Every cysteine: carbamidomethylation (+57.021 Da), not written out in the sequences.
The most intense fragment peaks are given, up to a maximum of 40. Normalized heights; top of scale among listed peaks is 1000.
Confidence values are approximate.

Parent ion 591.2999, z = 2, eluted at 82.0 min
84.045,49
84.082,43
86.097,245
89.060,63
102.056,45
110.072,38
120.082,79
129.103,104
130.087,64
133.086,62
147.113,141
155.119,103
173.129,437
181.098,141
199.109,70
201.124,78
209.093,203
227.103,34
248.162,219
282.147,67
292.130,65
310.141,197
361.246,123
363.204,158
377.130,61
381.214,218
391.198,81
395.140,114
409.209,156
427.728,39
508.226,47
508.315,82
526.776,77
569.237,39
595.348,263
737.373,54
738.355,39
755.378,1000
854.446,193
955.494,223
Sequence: EPTVCSFLTK
Confidence: 99%
PTMs: only the fixed ones | Theoretical neutral mass: 1180.5798 Da | Precursor mass error: +4.6 ppm | Share of listed intensity explained: 82% | Termini: one end was not made by the enzyme | Order not fixed by the main ion series: none
Identified fragments: imm E-H2O at 84.045, imm K-NH3 at 84.082, imm L/I at 86.097, a1 at 102.056, imm F at 120.082, y1-H2O at 129.103, y1-NH3 at 130.087, y1 at 147.113, internal TV-CO at 173.129, a2 at 199.109, internal TV at 201.124, b2-H2O at 209.093, b2 at 227.103, y2 at 248.162, b3-H2O at 310.141, y3 at 361.246, internal CSF-H2O at 377.130, internal CSF at 395.140, b4-H2O at 409.209, y7^2 at 427.728, internal CSFL at 508.226, y4 at 508.315, y9^2 at 526.776, b5-H2O at 569.237, y5 at 595.348, y6-H2O at 737.373, y6-NH3 at 738.355, y6 at 755.378, y7 at 854.446, y8 at 955.494

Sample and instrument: Sampled organism(s): Homo sapiens. Sample details: strain: HEK293T; material: cells; genotype: overexpression of Flag-tagged human RIPK1; treatment: anti-Flag pull-down of Flag-RIPK1; extract: anti-Flag immunoprecipitate, in-gel tryptic digest. Digestion was done with trypsin. The fragmentation method was HCD, and the measurements were made on Orbitrap Fusion.